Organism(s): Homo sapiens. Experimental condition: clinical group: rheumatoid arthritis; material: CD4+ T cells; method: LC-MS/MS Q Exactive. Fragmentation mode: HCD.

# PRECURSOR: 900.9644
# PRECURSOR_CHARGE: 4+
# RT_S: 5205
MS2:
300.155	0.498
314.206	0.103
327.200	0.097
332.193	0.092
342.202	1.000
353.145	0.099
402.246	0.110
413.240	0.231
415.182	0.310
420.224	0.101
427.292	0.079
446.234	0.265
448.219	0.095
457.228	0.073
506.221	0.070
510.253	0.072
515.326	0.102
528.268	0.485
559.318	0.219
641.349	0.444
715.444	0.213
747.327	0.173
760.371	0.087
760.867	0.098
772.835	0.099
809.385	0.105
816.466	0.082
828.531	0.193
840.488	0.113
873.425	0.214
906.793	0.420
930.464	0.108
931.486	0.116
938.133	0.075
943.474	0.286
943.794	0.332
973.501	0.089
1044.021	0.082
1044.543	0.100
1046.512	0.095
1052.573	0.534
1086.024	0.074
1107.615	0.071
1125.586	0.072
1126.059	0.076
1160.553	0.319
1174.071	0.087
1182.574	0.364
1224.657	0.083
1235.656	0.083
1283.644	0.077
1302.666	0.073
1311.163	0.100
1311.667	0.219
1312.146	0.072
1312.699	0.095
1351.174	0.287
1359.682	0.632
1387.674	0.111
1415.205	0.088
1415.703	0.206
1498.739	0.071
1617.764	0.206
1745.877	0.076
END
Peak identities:
  300.155 int. IDA
  314.206 a(3)
  332.193 y(3)
  342.202 b(3)
  413.240 int. LIDA
  446.234 y(4)
  457.228 int. DLID
  506.221 int. INYD
  559.318 y(5)
  641.349 b(6)
  809.385 y(14)^2
  816.466 y(7)
  873.425 y(15)^2
  906.793 y(24)^3
  931.486 y(8)
  1044.021 y(18)^2
  1046.512 y(9)
  1125.586 y(19)^2
  1160.553 y(10)
  1174.071 y(20)-NH3^2
  1182.574 y(20)^2
  1302.666 y(23)-NH3^2
  1311.163 y(23)^2
  1311.667 y(23)^2 isotope
  1351.174 y(24)-NH3^2
  1359.682 y(24)^2
  1387.674 y(12)
  1415.205 y(25)-NH3^2
  1415.703 y(25)-NH3^2 isotope
  1498.739 y(13)-H2O
  1617.764 y(14)
  1745.877 y(15)
Best candidate: LDLIDAIQPGSINYDLLKTENLNDDEKLNNAK via the M+1 peak (0.85); or other (0.15)
Modified residues: none | Chemical formula: C156H255N41O56 | Calculated monoisotopic mass: 3598.8366 Da | Explained intensity: 60% | Backbone bonds with an ion: 17 of 31 | From protein: Plastin-2 (LCP1, P13796) | Location: 553-584 | Protein's organism: Homo sapiens | Observed mass: 3599.828 Da (M+1 peak) | Order not shown by the fragments: L1-L3, I4-A6, I7-Q8, G10-I12, D15-L17, T19-E20, N21-L22, E26-K27, N30-K32